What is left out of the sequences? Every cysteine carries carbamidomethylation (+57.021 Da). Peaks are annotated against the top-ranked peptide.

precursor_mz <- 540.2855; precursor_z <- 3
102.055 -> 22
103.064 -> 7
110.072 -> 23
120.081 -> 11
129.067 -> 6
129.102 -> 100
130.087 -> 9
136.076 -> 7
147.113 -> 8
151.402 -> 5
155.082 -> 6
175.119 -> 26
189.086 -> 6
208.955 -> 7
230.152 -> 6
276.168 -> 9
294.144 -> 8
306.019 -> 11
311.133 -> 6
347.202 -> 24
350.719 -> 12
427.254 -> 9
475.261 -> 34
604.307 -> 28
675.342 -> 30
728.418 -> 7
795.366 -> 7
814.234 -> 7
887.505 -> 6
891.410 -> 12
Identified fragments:
mz,ion
175.119,y1 +R
276.168,y2 +T
347.202,y3 +A
475.261,y4 +Q
604.307,y5 +E
675.342,y6 +A
891.410,y8 +SE
230.152,b2 +TK
728.418,b6
294.144,y5-NH3^2+
102.055,imm. E
What it could be: {"TKKQELSEAEQATR": "99%"}
Calculated monoisotopic mass: 1617.8322 Da
Error: +1.5 ppm
Matched intensity: 45%
Protein: Complement C3 (C3, P01024)
Protein's organism: Homo sapiens
Measured neutral mass: 1617.835 Da
Residues whose order the peaks leave open: T1-K2, K3-L6, S7-E8

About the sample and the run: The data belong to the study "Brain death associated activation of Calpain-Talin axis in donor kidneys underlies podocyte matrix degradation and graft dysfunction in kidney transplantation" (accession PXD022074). The sample is from Homo sapiens. The sample: run type: fraction series; material: kidney cortex biopsy, pooled; fraction: gel slice 06. enzyme=trypsin. Measured on Q Exactive HF.